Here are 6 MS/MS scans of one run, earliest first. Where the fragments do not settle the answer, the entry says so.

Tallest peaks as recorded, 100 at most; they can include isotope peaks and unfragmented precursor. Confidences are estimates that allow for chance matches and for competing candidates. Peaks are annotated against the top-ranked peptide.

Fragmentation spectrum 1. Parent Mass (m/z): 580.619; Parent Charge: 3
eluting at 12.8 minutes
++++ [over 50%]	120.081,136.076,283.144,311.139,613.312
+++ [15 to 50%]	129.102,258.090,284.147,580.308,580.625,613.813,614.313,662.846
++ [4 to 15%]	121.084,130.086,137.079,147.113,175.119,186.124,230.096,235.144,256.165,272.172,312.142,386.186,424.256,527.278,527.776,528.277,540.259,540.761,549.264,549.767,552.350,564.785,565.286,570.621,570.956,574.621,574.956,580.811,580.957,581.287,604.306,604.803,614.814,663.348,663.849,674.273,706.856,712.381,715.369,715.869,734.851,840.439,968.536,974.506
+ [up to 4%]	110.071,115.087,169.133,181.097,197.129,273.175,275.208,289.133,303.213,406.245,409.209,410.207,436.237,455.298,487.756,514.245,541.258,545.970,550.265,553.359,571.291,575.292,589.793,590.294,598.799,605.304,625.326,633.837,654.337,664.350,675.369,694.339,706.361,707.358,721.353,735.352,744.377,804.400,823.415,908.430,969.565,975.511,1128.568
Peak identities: 147.113: y1 +K; 275.208: y2 +K; 409.209: y6++; 311.139: b2 +FY; 410.207: b3 +V; 129.102: y1-H2O; 130.086: y1-NH3; 283.144: a2; 574.621: precursor-H2O+++; 169.133: int. VP-CO; 197.129: int. VP; 230.096: int. PC[Carbamidomethyl]-CO; 258.090: int. PC[Carbamidomethyl]; 289.133: int. C[Carbamidomethyl]K; 386.186: int. PC[Carbamidomethyl]K; 514.245: int. PC[Carbamidomethyl]KQ; 674.273: int. PC[Carbamidomethyl]KQC[Carbamidomethyl]; 120.081: immonium F; 136.076: immonium Y; 121.084: immonium F iso1; 137.079: immonium Y iso1; 284.147: a2 iso1; 312.142: b2 iso1; 574.956: precursor-H2O+++ iso1; 575.292: precursor-H2O+++ iso2
Peptide: FYVPC[Carbamidomethyl]KQC[Carbamidomethyl]PPM[Carbamidomethyl]KK
Confidence: very low, 15%
Other candidates: FYVPC[Carbamidomethyl]K[Carbamidomethyl]QC[Carbamidomethyl]PPMKK - very low, 10%
The site of the modification is ambiguous.

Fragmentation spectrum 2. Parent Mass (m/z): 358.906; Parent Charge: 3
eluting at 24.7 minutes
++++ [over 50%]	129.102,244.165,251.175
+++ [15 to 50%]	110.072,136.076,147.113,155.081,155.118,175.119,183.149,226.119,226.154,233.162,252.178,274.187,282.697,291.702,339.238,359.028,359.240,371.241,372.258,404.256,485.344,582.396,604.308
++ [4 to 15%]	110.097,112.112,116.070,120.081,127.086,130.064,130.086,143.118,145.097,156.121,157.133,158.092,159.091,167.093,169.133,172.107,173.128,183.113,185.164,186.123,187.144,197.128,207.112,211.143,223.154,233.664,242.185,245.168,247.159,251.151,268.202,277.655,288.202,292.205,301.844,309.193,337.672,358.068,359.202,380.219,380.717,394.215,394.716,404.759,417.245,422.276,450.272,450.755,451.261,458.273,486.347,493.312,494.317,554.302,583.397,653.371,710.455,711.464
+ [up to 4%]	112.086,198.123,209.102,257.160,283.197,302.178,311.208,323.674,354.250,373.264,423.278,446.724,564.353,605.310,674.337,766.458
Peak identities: 147.113: y1 +K; 244.165: y2 +P; 372.258: y3 +K; 485.344: y4 +L; 582.396: y5 +P; 291.702: y5++; 710.455: y7 +GA; 404.256: y8++ +P; 268.202: b2 +[Delta:H(2)C(2)]-LK; 422.276: b4 +PG; 493.312: b5 +A; 247.159: b5++; 129.102: y1-H2O; 130.086: y1-NH3; 226.154: y2-H2O; 354.250: y3-H2O; 251.175: b2-NH3; 112.112: a1; 226.119: int. PGA; 339.238: int. PLK; 564.353: int. PGAPLK; 245.168: y2 iso1; 252.178: b2-NH3 iso1; 292.205: y5++ iso1; 373.264: y3 iso1; 404.759: y8++ iso1; 423.278: b4 iso1; 486.347: y4 iso1; 494.317: b5 iso1; 583.397: y5 iso1; 711.464: y7 iso1
Peptide: [Delta:H(2)C(2)]-LKPGAPLKPK
Confidence: medium, 80%

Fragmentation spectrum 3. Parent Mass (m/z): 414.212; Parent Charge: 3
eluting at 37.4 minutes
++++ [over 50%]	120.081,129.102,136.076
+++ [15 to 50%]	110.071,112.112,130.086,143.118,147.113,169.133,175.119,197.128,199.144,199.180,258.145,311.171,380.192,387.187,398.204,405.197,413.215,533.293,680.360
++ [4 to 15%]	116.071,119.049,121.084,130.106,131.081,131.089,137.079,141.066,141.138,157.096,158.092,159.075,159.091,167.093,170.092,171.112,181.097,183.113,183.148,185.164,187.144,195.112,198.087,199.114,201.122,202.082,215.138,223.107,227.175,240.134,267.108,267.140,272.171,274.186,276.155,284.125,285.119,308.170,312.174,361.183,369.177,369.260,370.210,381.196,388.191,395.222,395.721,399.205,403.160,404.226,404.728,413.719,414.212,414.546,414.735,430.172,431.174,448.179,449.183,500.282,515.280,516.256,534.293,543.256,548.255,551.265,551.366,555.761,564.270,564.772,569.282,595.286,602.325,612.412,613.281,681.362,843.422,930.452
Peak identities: 147.113: y1 +K; 276.155: y2 +E; 405.197: y3 +E; 533.293: y4 +K; 680.360: y5 +F; 843.422: y6 +Y; 930.452: y7 +S; 551.265: y9++ +GN; 197.128: b2 +[Delta:H(2)C(2)]-IG; 311.171: b3 +N; 398.204: b4 +S; 129.102: y1-H2O; 130.086: y1-NH3; 258.145: y2-H2O; 387.187: y3-H2O; 515.280: y4-H2O; 380.192: b4-H2O; 543.256: b5-H2O; 112.112: a1; 169.133: a2; 370.210: a4; 414.212: precursor+++; 202.082: int. NS; 120.081: immonium F; 136.076: immonium Y; 121.084: immonium F iso1; 130.106: y1-H2O iso1; 131.089: y1-NH3 iso1; 137.079: immonium Y iso1; 312.174: b3 iso1; 381.196: b4-H2O iso1; 388.191: y3-H2O iso1; 399.205: b4 iso1; 414.546: precursor+++ iso1; 534.293: y4 iso1; 681.362: y5 iso1
Peptide: [Delta:H(2)C(2)]-IGNSYFKEEK
Confidence: fairly high, 90%
Intensity explained: 58%
Bond coverage: 9 of 9

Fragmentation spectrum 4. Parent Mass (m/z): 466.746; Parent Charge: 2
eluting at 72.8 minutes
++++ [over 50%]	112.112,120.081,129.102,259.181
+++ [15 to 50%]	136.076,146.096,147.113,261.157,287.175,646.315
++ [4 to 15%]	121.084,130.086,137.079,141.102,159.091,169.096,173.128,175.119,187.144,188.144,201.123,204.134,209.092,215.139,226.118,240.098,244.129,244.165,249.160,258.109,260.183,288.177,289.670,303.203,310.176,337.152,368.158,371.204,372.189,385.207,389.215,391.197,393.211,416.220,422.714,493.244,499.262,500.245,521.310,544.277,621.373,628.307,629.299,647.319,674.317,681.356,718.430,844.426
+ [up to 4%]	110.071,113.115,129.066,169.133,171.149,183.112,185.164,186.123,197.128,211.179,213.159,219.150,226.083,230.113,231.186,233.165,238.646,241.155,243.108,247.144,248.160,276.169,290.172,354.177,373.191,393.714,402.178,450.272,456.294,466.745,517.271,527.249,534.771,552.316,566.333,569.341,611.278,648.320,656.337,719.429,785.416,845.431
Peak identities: none made
Peptide: unidentified

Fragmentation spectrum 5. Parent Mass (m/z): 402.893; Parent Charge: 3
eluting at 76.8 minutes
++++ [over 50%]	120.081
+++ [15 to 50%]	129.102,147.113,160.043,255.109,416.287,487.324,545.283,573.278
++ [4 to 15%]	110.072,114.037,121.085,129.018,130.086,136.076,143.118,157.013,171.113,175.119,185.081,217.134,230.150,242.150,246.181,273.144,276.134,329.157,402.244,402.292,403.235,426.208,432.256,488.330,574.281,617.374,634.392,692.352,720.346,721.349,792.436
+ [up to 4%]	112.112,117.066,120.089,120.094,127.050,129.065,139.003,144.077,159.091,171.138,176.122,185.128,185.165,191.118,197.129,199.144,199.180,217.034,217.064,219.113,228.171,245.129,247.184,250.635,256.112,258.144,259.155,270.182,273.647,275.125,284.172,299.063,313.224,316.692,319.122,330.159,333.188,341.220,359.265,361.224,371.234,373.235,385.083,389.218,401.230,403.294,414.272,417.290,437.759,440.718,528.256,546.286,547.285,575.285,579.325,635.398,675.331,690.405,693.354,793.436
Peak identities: 147.113: y1 +K; 246.181: y2 +V; 359.265: y3 +L; 416.287: y4 +G; 487.324: y5 +A; 634.392: y6 +F; 329.157: b2 +[Carbamidomethyl]-DR; 426.208: b3 +P; 573.278: b4 +F; 720.346: b5 +F; 129.102: y1-H2O; 130.086: y1-NH3; 228.171: y2-H2O; 545.283: a4; 692.352: a5; 129.065: int. AG; 143.118: int. GL-CO; 171.113: int. GL; 191.118: int. FA-CO; 217.134: int. PF-CO; 219.113: int. FA; 242.150: int. AGL; 245.129: int. PF; 270.182: int. GLV; 276.134: int. FAG; 341.220: int. AGLV; 389.218: int. FAGL; 401.230: int. RPF; 120.081: immonium F; 121.085: immonium F iso1; 247.184: y2 iso1; 330.159: b2 iso1; 417.290: y4 iso1; 488.330: y5 iso1; 546.286: a4 iso1; 547.285: a4 iso2; 574.281: b4 iso1; 575.285: b4 iso2; 635.398: y6 iso1; 693.354: a5 iso1; 721.349: b5 iso1
Peptide: [Carbamidomethyl]-DRPFFAGLVK
Confidence: medium, 70%

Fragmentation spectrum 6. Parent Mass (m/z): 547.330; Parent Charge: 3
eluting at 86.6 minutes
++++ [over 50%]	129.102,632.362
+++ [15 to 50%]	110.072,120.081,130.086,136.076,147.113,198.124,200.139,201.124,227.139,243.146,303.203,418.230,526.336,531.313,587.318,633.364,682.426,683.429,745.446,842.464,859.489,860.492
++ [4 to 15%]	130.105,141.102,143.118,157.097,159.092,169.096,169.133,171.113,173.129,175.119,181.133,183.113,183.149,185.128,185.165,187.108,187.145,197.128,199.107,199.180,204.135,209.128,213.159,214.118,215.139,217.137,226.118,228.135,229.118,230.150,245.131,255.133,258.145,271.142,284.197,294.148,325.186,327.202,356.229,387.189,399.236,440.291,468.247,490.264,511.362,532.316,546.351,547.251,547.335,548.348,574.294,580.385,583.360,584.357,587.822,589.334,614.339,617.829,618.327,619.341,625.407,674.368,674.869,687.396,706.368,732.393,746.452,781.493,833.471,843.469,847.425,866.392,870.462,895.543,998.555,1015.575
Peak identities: 147.113: y1 +K; 303.203: y3 +GV; 418.230: y4 +D; 531.313: y5 +L; 632.362: y6 +T; 745.446: y7 +L; 859.489: y8 +N; 1015.575: y10 +GV; 243.146: b2 +[Carbamidomethyl]-GK; 356.229: b3 +L; 526.336: b5 +GL; 625.407: b6 +V; 682.426: b7 +G; 781.493: b8 +V; 895.543: b9 +N; 129.102: y1-H2O; 130.086: y1-NH3; 842.464: y8-NH3; 998.555: y10-NH3; 226.118: b2-NH3; 198.124: b4-H2O++; 271.142: int. GVN; 284.197: int. LGL; 327.202: int. VNL; 387.189: int. TLDG; 130.105: y1-H2O iso1; 532.316: y5 iso1; 633.364: y6 iso1; 683.429: b7 iso1; 746.452: y7 iso1; 843.469: y8-NH3 iso1; 860.492: y8 iso1
Peptide: [Carbamidomethyl]-GKLGLVGVNLTLDGVK
Confidence: medium, 65%
Other candidates: GK[Carbamidomethyl]LGLVGVNLTLDGVK - very low, 10%
The site of the modification is ambiguous.

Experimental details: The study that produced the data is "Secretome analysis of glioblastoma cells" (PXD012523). This one is from Homo sapiens. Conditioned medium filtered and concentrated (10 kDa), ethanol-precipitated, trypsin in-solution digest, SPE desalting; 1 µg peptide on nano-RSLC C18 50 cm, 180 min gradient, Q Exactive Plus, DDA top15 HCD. Experimental condition: strain: LN308 glioblastoma cell line; material: conditioned medium (secretome); medium: serum-free DMEM; extract: ethanol-precipitated proteins, tryptic digest. Protease for the digest: trypsin. These are HCD spectra.